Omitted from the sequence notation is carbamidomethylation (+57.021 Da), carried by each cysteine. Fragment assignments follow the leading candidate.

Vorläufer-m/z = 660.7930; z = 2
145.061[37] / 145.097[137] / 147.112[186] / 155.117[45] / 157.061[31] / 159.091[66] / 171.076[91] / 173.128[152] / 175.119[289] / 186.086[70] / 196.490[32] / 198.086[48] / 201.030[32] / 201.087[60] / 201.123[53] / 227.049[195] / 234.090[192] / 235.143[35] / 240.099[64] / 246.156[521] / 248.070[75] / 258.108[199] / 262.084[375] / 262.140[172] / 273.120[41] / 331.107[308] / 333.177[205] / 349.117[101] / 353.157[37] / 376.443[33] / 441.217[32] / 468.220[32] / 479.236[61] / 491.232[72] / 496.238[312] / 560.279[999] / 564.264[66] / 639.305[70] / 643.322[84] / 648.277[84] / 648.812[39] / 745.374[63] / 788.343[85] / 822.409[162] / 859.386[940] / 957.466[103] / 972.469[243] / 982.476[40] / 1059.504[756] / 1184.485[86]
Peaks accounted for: 147.112 y1, 173.128 internal SI-CO, 201.087 internal AE, 201.123 internal SI, 234.090 a2, 248.070 internal CS, 262.084 b2, 262.140 y2, 331.107 b3-H2O, 333.177 y3, 349.117 b3, 496.238 y4, 788.343 y6, 859.386 y7, 972.469 y8, 1059.504 y9
Top hit: TCSIAEYYADK
Confidence: 99%
Chemical formula: C57H85N13O21S; Theoretical neutral mass: 1319.5704 Da; Precursor error: +0.8 ppm; Intensity explained: 51%; Backbone bonds with an ion: 8 of 10; Taxon: Caenorhabditis elegans; Measured neutral mass: 1319.571 Da; Order taken from the database: T1-C2, E6-Y7

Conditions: Biological source: Caenorhabditis elegans. Recorded for this sample: material: whole worm lysate, RNA bait pulldown; time: gravid adult; medium: NGM plates with E. coli HB101. Proteins were cut into peptides with trypsin. Acquisition instrument: Q Exactive. Peaks come from MaxQuant's processed lists, in which most multiply charged fragments are given as 1+.